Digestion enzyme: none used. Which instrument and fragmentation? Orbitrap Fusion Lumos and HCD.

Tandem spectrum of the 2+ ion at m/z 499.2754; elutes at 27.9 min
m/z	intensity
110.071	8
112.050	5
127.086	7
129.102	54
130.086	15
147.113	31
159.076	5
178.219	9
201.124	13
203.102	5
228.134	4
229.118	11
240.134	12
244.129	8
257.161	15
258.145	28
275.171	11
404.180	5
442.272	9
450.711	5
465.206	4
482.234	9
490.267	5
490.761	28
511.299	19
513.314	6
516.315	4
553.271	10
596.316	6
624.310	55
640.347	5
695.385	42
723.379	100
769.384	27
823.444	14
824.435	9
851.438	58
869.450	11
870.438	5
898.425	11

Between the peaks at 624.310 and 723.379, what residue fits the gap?
It works out to 99.069, which fits valine (V) (residue mass 99.068).

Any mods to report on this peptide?
Yes, it carries cyclisation to pyroglutamate on the N-terminus.

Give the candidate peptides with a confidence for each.
(-17.03)-QVRDAAVQK (0.99)

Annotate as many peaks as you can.
- y1-H2O, 129.102
- y1-NH3, 130.086
- y1, 147.113
- int(VQ), 228.134
- y2-H2O, 257.161
- y2-NH3, 258.145
- y2, 275.171
- b4-NH3, 465.206
- b4, 482.234
- precursor-H2O++, 490.267
- precursor-NH3++, 490.761
- y5, 516.315
- b5, 553.271
- a6, 596.316
- b6, 624.310
- a7, 695.385
- b7, 723.379
- a8, 823.444
- b8, 851.438

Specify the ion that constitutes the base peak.
m/z 723.379 = b7; the first 7 residues (QVRDAAV), charge 1+.